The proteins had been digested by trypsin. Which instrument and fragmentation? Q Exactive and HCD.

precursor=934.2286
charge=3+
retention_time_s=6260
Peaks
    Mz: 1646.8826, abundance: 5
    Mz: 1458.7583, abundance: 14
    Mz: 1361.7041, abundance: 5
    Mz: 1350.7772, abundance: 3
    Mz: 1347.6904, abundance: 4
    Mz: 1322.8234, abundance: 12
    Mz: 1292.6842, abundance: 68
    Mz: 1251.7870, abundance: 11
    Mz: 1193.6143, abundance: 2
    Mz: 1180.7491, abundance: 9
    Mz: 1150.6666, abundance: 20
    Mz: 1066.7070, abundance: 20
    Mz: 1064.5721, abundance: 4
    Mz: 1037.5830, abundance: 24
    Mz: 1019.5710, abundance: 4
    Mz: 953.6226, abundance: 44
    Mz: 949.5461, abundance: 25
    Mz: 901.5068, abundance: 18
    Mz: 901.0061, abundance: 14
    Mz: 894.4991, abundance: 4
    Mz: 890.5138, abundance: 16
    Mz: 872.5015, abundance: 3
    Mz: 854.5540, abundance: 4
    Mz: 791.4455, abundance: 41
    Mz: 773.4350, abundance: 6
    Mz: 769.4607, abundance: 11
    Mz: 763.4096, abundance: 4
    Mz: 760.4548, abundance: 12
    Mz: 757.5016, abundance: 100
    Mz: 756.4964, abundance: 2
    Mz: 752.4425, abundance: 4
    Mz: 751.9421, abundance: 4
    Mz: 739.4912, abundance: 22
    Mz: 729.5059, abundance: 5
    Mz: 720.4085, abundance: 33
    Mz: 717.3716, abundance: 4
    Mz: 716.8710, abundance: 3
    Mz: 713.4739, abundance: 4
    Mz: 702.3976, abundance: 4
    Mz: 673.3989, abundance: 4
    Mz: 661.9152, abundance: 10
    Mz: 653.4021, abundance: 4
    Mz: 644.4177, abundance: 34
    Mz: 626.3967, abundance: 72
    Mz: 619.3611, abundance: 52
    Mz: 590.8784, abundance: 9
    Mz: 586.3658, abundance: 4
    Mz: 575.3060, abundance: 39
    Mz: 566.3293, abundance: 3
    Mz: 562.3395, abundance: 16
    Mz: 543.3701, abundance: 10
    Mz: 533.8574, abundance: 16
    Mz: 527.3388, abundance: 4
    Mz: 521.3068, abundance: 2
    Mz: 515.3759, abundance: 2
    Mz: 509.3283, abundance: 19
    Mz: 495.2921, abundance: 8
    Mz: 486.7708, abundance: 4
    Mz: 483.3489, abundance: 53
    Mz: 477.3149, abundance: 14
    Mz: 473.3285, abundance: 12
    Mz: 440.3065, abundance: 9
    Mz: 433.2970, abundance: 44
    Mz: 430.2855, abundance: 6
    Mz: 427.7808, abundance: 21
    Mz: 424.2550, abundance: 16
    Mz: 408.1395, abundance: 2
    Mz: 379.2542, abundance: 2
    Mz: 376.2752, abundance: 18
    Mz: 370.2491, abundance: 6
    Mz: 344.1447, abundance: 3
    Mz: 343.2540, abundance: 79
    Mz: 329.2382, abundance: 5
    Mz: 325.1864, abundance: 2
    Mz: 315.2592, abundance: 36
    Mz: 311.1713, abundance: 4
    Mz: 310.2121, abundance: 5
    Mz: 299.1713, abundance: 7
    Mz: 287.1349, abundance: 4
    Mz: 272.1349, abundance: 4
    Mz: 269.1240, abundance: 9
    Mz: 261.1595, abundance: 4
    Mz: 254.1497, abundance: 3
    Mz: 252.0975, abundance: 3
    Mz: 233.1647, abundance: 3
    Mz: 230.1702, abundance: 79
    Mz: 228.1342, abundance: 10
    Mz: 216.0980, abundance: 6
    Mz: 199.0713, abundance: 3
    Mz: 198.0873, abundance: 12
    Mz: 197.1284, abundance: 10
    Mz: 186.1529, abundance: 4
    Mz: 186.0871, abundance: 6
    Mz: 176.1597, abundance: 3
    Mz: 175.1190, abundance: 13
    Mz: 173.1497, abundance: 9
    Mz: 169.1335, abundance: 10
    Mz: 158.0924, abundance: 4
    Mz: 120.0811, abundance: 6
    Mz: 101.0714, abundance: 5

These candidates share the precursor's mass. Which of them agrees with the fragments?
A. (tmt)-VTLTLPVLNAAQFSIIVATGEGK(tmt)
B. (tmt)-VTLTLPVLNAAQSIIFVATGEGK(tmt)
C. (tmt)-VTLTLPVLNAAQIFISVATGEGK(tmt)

It is B, (tmt)-VTLTLPVLNAAQSIIFVATGEGK(tmt).

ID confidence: 0.99
Fragment matches: 101.0714 = immonium Q | 120.0811 = immonium F | 158.0924 = NA-CO internal | 169.1335 = PV-CO internal | 186.0871 = NA internal | 197.1284 = PV internal | 198.0873 = QS-H2O internal | 216.0980 = QS internal | 228.1342 = LN internal | 230.1702 = intact tag | 233.1647 = IF-CO internal | 261.1595 = IF internal | 269.1240 = AQS-H2O internal | 287.1349 = AQS internal | 299.1713 = LNA internal | 310.2121 = LPV internal | 329.2382 = b1+ | 376.2752 = y1+ | 424.2550 = PVLN internal | 430.2855 = b2+ | 433.2970 = y2+ | 495.2921 = PVLNA internal | 515.3759 = a3+ | 543.3701 = b3+ | 562.3395 = y3+ | 566.3293 = PVLNAA internal | 619.3611 = y4+ | 644.4177 = b4+ | 702.3976 = y5-H2O+ | 720.4085 = y5+ | 729.5059 = a5+ | 739.4912 = b5-H2O+ | 757.5016 = b5+ | 773.4350 = y6-H2O+ | 791.4455 = y6+ | 854.5540 = b6+ | 872.5015 = y7-H2O+ | 890.5138 = y7+ | 953.6226 = b7+ | 1019.5710 = y8-H2O+ | 1037.5830 = y8+ | 1066.7070 = b8+ | 1150.6666 = y9+ | 1180.7491 = b9+ | 1251.7870 = b10+ | 1322.8234 = b11+ | 1350.7772 = y11+